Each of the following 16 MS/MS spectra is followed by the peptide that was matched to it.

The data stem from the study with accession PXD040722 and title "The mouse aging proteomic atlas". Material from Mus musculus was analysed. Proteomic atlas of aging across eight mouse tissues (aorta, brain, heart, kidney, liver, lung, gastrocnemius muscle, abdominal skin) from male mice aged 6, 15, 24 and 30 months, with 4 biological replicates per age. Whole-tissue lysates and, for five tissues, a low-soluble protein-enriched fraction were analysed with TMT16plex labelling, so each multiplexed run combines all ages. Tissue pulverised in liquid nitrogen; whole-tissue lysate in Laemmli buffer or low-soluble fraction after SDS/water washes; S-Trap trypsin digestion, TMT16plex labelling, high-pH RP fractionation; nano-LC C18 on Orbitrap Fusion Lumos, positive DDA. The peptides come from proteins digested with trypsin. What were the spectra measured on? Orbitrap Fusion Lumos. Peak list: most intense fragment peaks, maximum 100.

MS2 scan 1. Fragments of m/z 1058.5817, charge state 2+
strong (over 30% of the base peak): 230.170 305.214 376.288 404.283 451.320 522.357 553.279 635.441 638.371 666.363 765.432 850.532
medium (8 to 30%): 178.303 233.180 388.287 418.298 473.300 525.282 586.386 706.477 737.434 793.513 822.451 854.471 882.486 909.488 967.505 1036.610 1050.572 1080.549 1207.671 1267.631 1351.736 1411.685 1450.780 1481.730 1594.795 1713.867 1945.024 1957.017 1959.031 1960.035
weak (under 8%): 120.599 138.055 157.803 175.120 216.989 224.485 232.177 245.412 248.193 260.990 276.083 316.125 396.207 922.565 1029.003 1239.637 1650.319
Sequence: [+304.2071]-VC[+45.9877]IVGSGNWGSAIAK[+304.2071] (confidence 90%)
Observed mass: 2115.149 Da
What each peak is: b1 at 404.283, y1 at 451.320, y2 at 522.357, b2 at 553.279, b3 at 666.363, cleaved tag at 305.214, b4 at 765.432, a1 at 376.288, y6 at 850.532, a3 at 638.371, y3 at 635.441, y4 at 706.477, b5 at 822.451, b8 at 1080.549, y11 at 1351.736, b6 at 909.488, y5 at 793.513, y7 at 1036.610, b12 at 1481.730, a2 at 525.282, y9 at 1207.671, a4 at 737.434, b13 at 1594.795, internal GSGN at 316.125

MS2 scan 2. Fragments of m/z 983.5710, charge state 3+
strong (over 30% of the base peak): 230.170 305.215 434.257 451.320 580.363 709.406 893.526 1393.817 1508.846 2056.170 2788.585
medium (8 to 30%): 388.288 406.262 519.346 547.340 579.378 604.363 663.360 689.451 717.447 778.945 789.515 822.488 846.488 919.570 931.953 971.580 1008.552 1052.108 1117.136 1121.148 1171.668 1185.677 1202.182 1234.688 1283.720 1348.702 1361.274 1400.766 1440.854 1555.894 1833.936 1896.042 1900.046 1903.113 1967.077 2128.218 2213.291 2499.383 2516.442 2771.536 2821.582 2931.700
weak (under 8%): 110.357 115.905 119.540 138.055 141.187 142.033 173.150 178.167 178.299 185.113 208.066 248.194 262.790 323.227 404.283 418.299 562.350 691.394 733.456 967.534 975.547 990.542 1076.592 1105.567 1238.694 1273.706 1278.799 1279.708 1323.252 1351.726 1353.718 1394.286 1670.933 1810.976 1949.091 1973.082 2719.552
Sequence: [TMTpro]-ELGLEK[TMTpro]DDK[TMTpro]DAIEEK[TMTpro] (confidence 99%)
Chemical formula: C105[13C]28H222N22[15N]8O42 | Calculated mass: 2947.6860 Da | Bond coverage: 14 of 14 | Observed mass: 2947.691 Da
What each peak is: b1 at 434.257, y1 at 451.320, y5 at 893.526, cleaved tag at 305.215, b8 at 1508.846, y3 at 709.406, b7 at 1393.817, y2 at 580.363, b10 at 2056.170, y7 at 1440.854, b3 at 604.363, b2 at 547.340, b5 at 846.488, y4 at 822.488, b4 at 717.447, a1 at 406.262, a2 at 519.346, y8 at 1555.894, y6 at 1008.552, a4 at 689.451, internal K[TMTpro]DD at 663.360, y10^2 at 1052.108, y6-H2O at 990.542, b6 at 1278.799, y3-H2O at 691.394, y2-H2O at 562.350

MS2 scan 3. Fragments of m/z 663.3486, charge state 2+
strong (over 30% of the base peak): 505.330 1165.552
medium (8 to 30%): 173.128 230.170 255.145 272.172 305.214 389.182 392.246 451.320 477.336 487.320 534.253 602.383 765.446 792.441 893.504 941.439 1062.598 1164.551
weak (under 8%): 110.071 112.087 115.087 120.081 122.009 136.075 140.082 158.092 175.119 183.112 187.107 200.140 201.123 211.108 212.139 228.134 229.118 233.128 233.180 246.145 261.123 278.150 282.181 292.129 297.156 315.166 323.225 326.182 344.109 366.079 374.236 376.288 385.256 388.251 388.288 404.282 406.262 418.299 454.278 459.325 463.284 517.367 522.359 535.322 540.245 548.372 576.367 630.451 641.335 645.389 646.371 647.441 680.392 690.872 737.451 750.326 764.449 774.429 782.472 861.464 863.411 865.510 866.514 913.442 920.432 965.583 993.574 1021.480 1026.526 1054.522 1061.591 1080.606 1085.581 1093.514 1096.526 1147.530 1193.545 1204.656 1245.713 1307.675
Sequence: [+304.2071]-TGISEC[+45.9877]LPR (confidence 90%)
Observed mass: 1324.683 Da
What each peak is: y2-NH3 at 255.145, y4 at 534.253, b6 at 941.439, b5 at 792.441, cleaved tag at 305.214, y2 at 272.172, y8 at 920.432, b3 at 576.367, y1 at 175.119, b7 at 1054.522, y6 at 750.326, b1 at 406.262, a7 at 1026.526, a3 at 548.372, b2 at 463.284, a5 at 764.449, b4-H2O at 645.389, y3 at 385.256, a6 at 913.442, imm. R-NH3 at 112.087, y7 at 863.411, y1-NH3 at 158.092, b5-H2O at 774.429

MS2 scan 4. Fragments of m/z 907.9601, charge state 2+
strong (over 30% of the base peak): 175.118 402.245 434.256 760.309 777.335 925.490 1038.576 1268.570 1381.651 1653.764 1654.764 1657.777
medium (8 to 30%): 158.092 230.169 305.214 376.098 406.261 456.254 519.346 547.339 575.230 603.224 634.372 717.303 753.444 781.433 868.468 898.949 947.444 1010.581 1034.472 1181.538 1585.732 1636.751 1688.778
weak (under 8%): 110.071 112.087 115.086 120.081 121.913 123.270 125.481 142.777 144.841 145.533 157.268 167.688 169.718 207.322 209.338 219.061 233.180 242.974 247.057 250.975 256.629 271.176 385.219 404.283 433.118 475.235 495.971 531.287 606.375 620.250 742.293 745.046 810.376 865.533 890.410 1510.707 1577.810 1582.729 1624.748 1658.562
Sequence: [+304.2071]-ELSFSGIPC[+45.9877]EGGLR (confidence 90%)
Observed mass: 1813.906 Da
What each peak is: y4 at 402.245, b1 at 434.256, y7 at 777.335, y13 at 1381.651, b6 at 925.490, y7-NH3 at 760.309, y1 at 175.118, y12 at 1268.570, b7 at 1038.576, y10 at 1034.472, a7 at 1010.581, b2 at 547.339, b3 at 634.372, y11 at 1181.538, a1 at 406.261, y9 at 947.444, cleaved tag at 305.214, b5 at 868.468, internal PC[+45.9877]E at 376.098, precursor-H2O^2 at 898.949, b4 at 781.433, a4 at 753.444, a2 at 519.346, y1-NH3 at 158.092, internal PC[+45.9877]EGGL at 603.224, y4-NH3 at 385.219, y5 at 531.287, internal PC[+45.9877]-CO at 219.061, a3 at 606.375, y2-NH3 at 271.176, internal PC[+45.9877]EG at 433.118, internal PC[+45.9877] at 247.057, imm. F at 120.081, imm. R-NH3 at 112.087

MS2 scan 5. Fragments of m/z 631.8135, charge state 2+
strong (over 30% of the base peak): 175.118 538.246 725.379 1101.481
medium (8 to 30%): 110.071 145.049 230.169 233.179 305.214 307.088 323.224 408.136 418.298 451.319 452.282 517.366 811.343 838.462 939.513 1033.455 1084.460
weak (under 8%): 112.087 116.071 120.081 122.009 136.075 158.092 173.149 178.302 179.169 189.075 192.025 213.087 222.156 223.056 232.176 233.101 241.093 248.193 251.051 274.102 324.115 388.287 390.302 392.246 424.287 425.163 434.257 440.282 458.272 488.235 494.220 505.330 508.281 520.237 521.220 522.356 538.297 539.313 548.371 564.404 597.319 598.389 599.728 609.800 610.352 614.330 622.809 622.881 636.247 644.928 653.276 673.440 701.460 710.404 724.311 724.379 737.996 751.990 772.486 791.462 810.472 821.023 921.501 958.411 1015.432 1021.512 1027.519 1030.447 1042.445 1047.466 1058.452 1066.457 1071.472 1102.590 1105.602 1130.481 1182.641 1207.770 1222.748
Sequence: [+304.2071]-FSADLTC[+45.9877]R (confidence 90%)
Observed mass: 1261.612 Da
What each peak is: y4 at 538.246, b4 at 725.379, y1 at 175.118, cleaved tag at 305.214, b5 at 838.462, y7 at 811.343, y2-NH3 at 307.088, b1 at 452.282, y3-NH3 at 408.136, b6 at 939.513, b3 at 610.352, y1-NH3 at 158.092, b2 at 539.313, y3 at 425.163, y2 at 324.115, a1 at 424.287, b6-H2O at 921.501, internal SAD at 274.102, imm. F at 120.081, y5-NH3 at 636.247, y5 at 653.276, y6 at 724.311, y4-NH3 at 521.220, imm. R-NH3 at 112.087, internal TC[+45.9877] at 251.051, precursor-H2O^2 at 622.809, internal TC[+45.9877]-CO at 223.056, y4-H2O at 520.237, a5 at 810.472

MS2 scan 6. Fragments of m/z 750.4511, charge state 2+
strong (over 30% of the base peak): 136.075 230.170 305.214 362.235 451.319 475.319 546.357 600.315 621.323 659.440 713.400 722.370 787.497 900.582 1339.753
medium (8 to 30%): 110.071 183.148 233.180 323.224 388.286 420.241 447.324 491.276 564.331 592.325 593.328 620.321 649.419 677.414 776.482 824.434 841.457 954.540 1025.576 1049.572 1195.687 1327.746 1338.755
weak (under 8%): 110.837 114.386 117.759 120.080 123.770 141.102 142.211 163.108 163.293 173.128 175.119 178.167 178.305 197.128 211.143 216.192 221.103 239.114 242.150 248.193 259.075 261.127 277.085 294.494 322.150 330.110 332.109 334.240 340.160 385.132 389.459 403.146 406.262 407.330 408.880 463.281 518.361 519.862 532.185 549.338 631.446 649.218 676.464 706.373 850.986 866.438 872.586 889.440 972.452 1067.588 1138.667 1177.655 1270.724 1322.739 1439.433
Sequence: [+304.2071]-GIALQLC[+45.9877]K[+304.2071] (confidence 90%)
Observed mass: 1498.888 Da
What each peak is: b5 at 787.497, b3 at 546.357, cleaved tag at 305.214, y1 at 451.319, b4 at 659.440, y2 at 600.315, b1 at 362.235, b2 at 475.319, y3 at 713.400, b6 at 900.582, y6 at 1025.576, y5 at 954.540, y4 at 841.457, a2 at 447.324, b7 at 1049.572, y4-NH3 at 824.434, a3 at 518.361, a4 at 631.446, a6 at 872.586, a1 at 334.240, y7 at 1138.667

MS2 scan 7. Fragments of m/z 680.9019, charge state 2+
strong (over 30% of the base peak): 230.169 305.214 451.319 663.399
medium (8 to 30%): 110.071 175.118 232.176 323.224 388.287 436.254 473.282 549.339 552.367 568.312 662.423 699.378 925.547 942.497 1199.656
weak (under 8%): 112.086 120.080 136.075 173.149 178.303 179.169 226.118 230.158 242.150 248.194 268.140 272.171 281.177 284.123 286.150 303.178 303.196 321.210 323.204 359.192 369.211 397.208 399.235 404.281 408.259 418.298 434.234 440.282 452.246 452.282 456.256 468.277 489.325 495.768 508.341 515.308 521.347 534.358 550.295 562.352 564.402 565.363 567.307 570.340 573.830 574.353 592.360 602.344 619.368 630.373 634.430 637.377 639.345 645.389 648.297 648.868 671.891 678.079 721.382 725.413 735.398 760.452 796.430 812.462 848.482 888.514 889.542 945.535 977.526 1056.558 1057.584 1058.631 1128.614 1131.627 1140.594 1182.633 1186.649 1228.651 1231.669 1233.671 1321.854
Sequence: [TMTpro]-MILPEGIQR (confidence 99%)
Chemical formula: C54[13C]7H106N14[15N]2O16S | Calculated mass: 1359.7869 Da | Bond coverage: 7 of 8 | Observed mass: 1359.789 Da
What each peak is: cleaved tag at 305.214, b3 at 662.423, y4 at 473.282, y1 at 175.118, y6 at 699.378, b2 at 549.339, b1 at 436.254, y8 at 925.547, y7 at 812.462, b6 at 945.535, y2-NH3 at 286.150, internal PEG at 284.123, b5 at 888.514, a1 at 408.259, internal LPEG at 397.208, y2 at 303.178, y4-NH3 at 456.256, precursor-H2O^2 at 671.891, a2 at 521.347, y3-NH3 at 399.235, a3 at 634.430, imm. R-NH3 at 112.086, b7 at 1058.631

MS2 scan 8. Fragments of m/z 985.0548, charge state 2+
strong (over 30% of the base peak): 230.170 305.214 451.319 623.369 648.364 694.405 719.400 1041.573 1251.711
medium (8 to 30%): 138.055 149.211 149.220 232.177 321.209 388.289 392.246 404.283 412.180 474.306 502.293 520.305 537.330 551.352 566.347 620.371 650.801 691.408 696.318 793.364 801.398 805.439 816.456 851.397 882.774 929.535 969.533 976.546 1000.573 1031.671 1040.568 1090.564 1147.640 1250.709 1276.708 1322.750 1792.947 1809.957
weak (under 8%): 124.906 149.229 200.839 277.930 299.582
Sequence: [TMTpro]-SQQAPLAFQAGDK[TMTpro] (confidence 99%)
Chemical formula: C75[13C]14H143N19[15N]4O26 | Calculated mass: 1968.0926 Da | Bond coverage: 12 of 12 | Observed mass: 1968.095 Da
What each peak is: b4 at 719.400, b3 at 648.364, y1 at 451.319, cleaved tag at 305.214, y3 at 623.369, y4 at 694.405, b2 at 520.305, b1 at 392.246, a4 at 691.408, y9 at 1250.709, b7 at 1000.573, y6 at 969.533, y5-NH3 at 805.439, b8 at 1147.640, y7 at 1040.568, precursor-NH3^2 at 976.546, b6 at 929.535, b2-H2O at 502.293, a3 at 620.371, b5 at 816.456, y2 at 566.347

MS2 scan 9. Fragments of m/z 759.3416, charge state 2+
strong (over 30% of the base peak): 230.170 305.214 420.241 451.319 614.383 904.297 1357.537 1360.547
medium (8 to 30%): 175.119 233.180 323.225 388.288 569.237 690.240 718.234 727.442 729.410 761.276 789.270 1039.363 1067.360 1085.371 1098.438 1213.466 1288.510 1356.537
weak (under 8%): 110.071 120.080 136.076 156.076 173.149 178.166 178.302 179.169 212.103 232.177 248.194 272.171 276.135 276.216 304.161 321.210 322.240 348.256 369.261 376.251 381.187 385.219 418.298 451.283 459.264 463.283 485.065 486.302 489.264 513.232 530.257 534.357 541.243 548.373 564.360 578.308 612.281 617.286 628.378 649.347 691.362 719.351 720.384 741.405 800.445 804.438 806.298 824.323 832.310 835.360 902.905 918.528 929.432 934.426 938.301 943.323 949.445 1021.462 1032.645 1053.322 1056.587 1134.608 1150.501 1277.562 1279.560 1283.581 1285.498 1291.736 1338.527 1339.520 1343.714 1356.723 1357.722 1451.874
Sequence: [+304.2071]-DC[+45.9877]C[+45.9877]ADYK[+304.2071] (confidence 90%)
Observed mass: 1516.669 Da
What each peak is: b5 at 904.297, y2 at 614.383, b1 at 420.241, y1 at 451.319, cleaved tag at 305.214, b3 at 718.234, b6 at 1067.360, y6 at 1098.438, y3 at 729.410, b4 at 789.270, b2 at 569.237, a3 at 690.240, a6 at 1039.363, a4 at 761.276, y4 at 800.445, y5 at 949.445, a2 at 541.243, imm. Y at 136.076, internal C[+45.9877]C[+45.9877]AD at 485.065

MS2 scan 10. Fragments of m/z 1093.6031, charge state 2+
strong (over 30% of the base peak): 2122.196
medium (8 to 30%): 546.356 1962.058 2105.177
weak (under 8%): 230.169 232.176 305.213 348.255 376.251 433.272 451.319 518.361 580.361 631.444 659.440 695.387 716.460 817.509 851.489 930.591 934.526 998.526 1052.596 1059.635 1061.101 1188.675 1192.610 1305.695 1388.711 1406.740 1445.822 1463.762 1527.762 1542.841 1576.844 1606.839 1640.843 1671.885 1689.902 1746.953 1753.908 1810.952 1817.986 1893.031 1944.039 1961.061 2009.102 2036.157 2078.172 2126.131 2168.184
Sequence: [TMTpro]-AGLLGTLEEM[Oxidation]RDEK[TMTpro] (confidence 99%)
Chemical formula: C81[13C]14H162N20[15N]4O31S | Calculated mass: 2185.1910 Da | Bond coverage: 13 of 13 | Observed mass: 2185.192 Da
What each peak is: b3 at 546.356, b1 at 376.251, y10-CH4SO at 1463.762, b4 at 659.440, y5-CH4SO at 934.526, y11-CH4SO at 1576.844, b2 at 433.272, b12-CH4SO at 1542.841, y13-CH4SO at 1746.953, y2 at 580.361, a3 at 518.361, cleaved tag at 305.213, b8 at 1059.635, y1 at 451.319, a1 at 348.255, b6 at 817.509, b13-CH4SO at 1671.885, b9 at 1188.675, b5 at 716.460, y7-CH4SO at 1192.610, y10 at 1527.762, y4 at 851.489, y5 at 998.526, y9-CH4SO at 1406.740, b7 at 930.591, y8-CH4SO at 1305.695, b12 at 1606.839, y3 at 695.387, a4 at 631.444, y11 at 1640.843, y13 at 1810.952

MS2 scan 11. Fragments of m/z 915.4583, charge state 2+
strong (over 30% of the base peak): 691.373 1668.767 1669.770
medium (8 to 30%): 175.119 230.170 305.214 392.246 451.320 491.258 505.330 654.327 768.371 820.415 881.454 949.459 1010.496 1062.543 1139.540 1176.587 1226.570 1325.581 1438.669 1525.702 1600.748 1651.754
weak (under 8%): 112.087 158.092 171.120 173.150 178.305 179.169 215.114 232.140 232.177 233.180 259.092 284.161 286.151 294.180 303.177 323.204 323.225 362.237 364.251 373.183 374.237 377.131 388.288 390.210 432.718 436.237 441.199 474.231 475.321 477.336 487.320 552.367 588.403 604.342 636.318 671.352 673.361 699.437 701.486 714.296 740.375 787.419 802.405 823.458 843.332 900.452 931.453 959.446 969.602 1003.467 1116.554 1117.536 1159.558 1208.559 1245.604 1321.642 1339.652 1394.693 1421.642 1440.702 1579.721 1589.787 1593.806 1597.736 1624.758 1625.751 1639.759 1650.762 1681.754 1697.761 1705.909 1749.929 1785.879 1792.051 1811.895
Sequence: [+304.2071]-SLC[+45.9877]NLEESITSAGR (confidence 90%)
Observed mass: 1828.902 Da
What each peak is: y7 at 691.373, b1 at 392.246, y8 at 820.415, b4 at 768.371, b5 at 881.454, b6 at 1010.496, y12 at 1325.581, cleaved tag at 305.214, y1 at 175.119, y13 at 1438.669, y9 at 949.459, b7 at 1139.540, b2 at 505.330, y10 at 1062.543, y11 at 1176.587, y5 at 491.258, b8 at 1226.570, b3 at 654.327, y4 at 390.210, b8-H2O at 1208.559, a2 at 477.336, y3 at 303.177, y11-NH3 at 1159.558, y1-NH3 at 158.092, y6 at 604.342, a1 at 364.251, y2-NH3 at 215.114, y2 at 232.140, y3-NH3 at 286.151, b9-H2O at 1321.642, y7-H2O at 673.361, internal LC[+45.9877]N at 377.131, y8-H2O at 802.405, b10 at 1440.702, y4-NH3 at 373.183, b9 at 1339.652, imm. R-NH3 at 112.087, y5-NH3 at 474.231, b2-H2O at 487.320, a4 at 740.375, y9-H2O at 931.453, internal EE at 259.092, y13-NH3 at 1421.642, b3-H2O at 636.318

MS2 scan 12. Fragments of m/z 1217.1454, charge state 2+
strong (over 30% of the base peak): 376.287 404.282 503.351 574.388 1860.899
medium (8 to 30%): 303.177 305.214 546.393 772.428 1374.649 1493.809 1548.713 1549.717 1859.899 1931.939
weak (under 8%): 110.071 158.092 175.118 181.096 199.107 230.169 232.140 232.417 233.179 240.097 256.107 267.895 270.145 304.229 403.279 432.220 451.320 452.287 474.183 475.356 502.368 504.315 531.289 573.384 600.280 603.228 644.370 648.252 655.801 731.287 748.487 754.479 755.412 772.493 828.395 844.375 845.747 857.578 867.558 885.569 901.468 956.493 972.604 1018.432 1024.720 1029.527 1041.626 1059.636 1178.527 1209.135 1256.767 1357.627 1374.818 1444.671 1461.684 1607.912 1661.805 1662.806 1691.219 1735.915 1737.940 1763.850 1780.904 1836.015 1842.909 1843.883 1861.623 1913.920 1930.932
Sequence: [+304.2071]-VVAPTISSPVC[+45.9877]QEQLVEAGR (confidence 90%)
Observed mass: 2432.276 Da
What each peak is: b1 at 404.282, b2 at 503.351, b3 at 574.388, a1 at 376.287, cleaved tag at 305.214, y17 at 1859.899, y3 at 303.177, y12 at 1374.649, y14 at 1548.713, a3 at 546.393, y7 at 772.428, y13 at 1461.684, a2 at 475.356, y1 at 175.118, y4 at 432.220, b6 at 885.569, y18 at 1930.932, y10 at 1178.527, b5 at 772.493, y5 at 531.289, y2 at 232.140, y15 at 1661.805, internal PVC[+45.9877]QEQ at 731.287, b8-H2O at 1041.626, internal PVC[+45.9877]QE at 603.228, y6 at 644.370, y8 at 901.468, internal PVC[+45.9877]Q at 474.183, b7 at 972.604, b8 at 1059.636, y18-NH3 at 1913.920, y9 at 1029.527, a6 at 857.578, internal APT at 270.145, internal PT at 199.107, y12-NH3 at 1357.627, b6-H2O at 867.558, internal PT-H2O at 181.096, b5-H2O at 754.479, y1-NH3 at 158.092

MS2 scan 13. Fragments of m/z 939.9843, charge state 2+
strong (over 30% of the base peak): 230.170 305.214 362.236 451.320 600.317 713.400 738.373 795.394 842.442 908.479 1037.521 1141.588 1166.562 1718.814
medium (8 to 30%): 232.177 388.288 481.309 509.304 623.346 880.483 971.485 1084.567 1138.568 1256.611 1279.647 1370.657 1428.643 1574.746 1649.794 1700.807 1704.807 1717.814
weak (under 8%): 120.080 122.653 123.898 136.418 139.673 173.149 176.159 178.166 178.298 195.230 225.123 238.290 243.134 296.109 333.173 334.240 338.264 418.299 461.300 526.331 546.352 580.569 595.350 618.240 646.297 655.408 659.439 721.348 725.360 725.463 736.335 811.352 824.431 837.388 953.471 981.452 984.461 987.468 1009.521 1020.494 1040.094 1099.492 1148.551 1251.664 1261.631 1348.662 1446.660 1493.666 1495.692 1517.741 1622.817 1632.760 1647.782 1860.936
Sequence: [+304.2071]-GFNDGLEELC[+45.9877]K[+304.2071] (confidence 90%)
Observed mass: 1877.954 Da
What each peak is: b4 at 738.373, b8 at 1166.562, y1 at 451.320, y7 at 1141.588, y2 at 600.317, b7 at 1037.521, y4 at 842.442, b6 at 908.479, b5 at 795.394, y3 at 713.400, cleaved tag at 305.214, b1 at 362.236, a6 at 880.483, y5 at 971.485, b9 at 1279.647, b2 at 509.304, b3 at 623.346, a2 at 481.309, a8 at 1138.568, y8 at 1256.611, b10 at 1428.643, y9 at 1370.657, y6 at 1084.567, a3 at 595.350, a7 at 1009.521, y4-H2O at 824.431, b8-H2O at 1148.551, a1 at 334.240, y5-H2O at 953.471, b7-NH3 at 1020.494, b9-H2O at 1261.631, imm. F at 120.080, internal LE at 243.134, b4-NH3 at 721.348, internal LE-H2O at 225.123

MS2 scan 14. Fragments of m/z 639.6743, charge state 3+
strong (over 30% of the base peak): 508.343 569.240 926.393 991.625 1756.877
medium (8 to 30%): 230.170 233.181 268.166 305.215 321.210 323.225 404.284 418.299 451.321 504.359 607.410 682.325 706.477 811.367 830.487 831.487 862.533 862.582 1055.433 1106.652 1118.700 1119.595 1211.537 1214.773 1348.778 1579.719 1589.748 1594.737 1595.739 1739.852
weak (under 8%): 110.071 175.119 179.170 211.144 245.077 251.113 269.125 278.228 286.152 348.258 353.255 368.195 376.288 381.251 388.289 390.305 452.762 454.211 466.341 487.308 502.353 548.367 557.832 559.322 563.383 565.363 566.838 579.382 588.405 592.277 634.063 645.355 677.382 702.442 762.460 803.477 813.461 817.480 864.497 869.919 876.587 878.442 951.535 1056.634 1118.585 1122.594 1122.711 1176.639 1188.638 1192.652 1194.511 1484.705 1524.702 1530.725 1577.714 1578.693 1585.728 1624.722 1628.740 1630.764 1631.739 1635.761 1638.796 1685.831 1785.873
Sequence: [+304.2071]-C[+45.9877]DLEDERVVGK[+304.2071] (confidence 90%)
Observed mass: 1916.001 Da
What each peak is: y6 at 991.625, b5 at 926.393, y2 at 508.343, b2 at 569.240, y3 at 607.410, cleaved tag at 305.215, y1 at 451.321, y9 at 1348.778, y5 at 862.582, y4 at 706.477, b3 at 682.325, b4 at 811.367, b7 at 1211.537, y7 at 1106.652, b6 at 1055.433, b1 at 454.211, y6-H2O^2 at 487.308, b7-NH3 at 1194.511

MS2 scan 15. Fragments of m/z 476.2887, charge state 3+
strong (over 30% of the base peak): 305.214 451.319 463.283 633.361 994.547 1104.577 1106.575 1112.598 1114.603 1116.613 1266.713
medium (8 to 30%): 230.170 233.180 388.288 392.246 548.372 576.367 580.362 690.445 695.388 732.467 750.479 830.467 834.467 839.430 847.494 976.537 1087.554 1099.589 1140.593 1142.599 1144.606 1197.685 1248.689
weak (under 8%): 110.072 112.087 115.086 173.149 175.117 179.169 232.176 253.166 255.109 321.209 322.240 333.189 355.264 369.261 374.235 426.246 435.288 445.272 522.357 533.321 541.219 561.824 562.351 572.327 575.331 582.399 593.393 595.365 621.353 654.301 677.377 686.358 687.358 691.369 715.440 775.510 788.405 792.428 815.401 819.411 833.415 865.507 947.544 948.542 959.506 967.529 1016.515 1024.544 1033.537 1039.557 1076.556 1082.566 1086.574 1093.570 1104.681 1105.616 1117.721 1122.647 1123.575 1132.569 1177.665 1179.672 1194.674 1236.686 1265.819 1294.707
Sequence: [TMTpro]-SALRDEK[TMTpro] (confidence 99%)
Chemical formula: C49[13C]14H109N13[15N]4O19 | Calculated mass: 1425.8437 Da | Bond coverage: 6 of 6 | Observed mass: 1425.844 Da
What each peak is: b2 at 463.283, cleaved tag at 305.214, y1 at 451.319, y3 at 695.388, b3 at 576.367, b5 at 847.494, b1 at 392.246, y2 at 580.362, a3 at 548.372, y4-NH3 at 834.467, b5-NH3 at 830.467, b6 at 976.537, b4 at 732.467, a6 at 948.542, y2-H2O at 562.351, a2 at 435.288, b2-H2O at 445.272, b4-NH3 at 715.440, y3-H2O at 677.377, imm. R-NH3 at 112.087, y5-NH3 at 947.544, y4^2 at 426.246, b6-NH3 at 959.506

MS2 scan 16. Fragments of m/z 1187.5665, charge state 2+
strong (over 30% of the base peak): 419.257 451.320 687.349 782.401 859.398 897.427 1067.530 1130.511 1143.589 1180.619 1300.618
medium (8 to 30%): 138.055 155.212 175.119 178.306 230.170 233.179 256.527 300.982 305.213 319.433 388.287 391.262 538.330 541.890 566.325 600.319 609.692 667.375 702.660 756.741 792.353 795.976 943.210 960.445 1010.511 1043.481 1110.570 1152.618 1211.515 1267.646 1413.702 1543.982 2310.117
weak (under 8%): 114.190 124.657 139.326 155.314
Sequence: [+304.2071]-NFTDDLGLSM[+15.9949]TGDSC[+45.9877]K[+304.2071] (confidence 90%)
Observed mass: 2373.118 Da
What each peak is: b5 at 897.427, y3 at 687.349, b7 at 1067.530, b1 at 419.257, y1 at 451.320, b4 at 782.401, y8-CH4SO at 1130.511, b8 at 1180.619, y5 at 859.398, y10-CH4SO at 1300.618, y6 at 960.445, b2 at 566.325, a2 at 538.330, b6 at 1010.511, cleaved tag at 305.213, y2 at 600.319, y7-CH4SO at 1043.481, y11-CH4SO at 1413.702, a1 at 391.262, b9 at 1267.646, a8 at 1152.618, b3 at 667.375